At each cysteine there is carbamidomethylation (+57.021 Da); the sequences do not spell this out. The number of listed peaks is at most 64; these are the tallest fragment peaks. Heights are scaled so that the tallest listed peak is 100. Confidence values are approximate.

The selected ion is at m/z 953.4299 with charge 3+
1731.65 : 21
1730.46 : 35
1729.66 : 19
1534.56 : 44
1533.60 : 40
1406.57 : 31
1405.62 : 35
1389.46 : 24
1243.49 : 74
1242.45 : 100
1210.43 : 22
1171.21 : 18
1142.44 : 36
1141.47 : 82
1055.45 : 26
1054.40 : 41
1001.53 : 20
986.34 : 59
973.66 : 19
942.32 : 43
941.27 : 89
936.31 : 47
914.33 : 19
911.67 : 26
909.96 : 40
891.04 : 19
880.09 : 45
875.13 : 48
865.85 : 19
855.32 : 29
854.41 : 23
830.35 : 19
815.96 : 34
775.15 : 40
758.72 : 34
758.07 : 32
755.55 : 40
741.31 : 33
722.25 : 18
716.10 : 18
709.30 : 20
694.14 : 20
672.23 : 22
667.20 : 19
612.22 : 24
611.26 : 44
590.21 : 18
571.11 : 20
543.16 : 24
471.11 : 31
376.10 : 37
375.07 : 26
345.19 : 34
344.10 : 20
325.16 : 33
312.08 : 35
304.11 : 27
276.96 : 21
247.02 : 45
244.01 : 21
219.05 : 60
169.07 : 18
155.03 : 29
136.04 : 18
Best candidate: M(ox)VEFSGWEM(ox)PVQYTSISNEHEAVR (0.99)
Modifications: oxidation on M1 and oxidation on M9 | Monoisotopic mass: 2857.2687 Da | Error: -0.3 ppm | Explained intensity: 47% | Bond coverage: 13 of 23 | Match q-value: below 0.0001 | Order not fixed by the main ion series: M1-V2, F4-G6, W7-M9, P10-V11, N18-E19, H20-E21, A22-R24
Annotation:
136.04	imm. Y
219.05	a2
247.02	b2
345.19	y3
376.10	b3
471.11	y8^2
611.26	y5
667.20	b6
722.25	y6-H2O
854.41	y7
865.85	y15^2
941.27	y8
942.32	y8 iso1
1054.40	y9
1055.45	y9 iso1
1141.47	y10
1142.44	y10 iso1
1242.45	y11
1243.49	y11 iso1
1405.62	y12
1406.57	y12 iso1
1533.60	y13
1534.56	y13 iso1
1729.66	y15

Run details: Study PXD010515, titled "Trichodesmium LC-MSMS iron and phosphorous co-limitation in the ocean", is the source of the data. Derived from Trichodesmium erythraeum IMS101. Sample conditions: strain: IMS101. The protease here was trypsin. These spectra were measured on Orbitrap Fusion. Fragment tolerance: 0.5 m/z.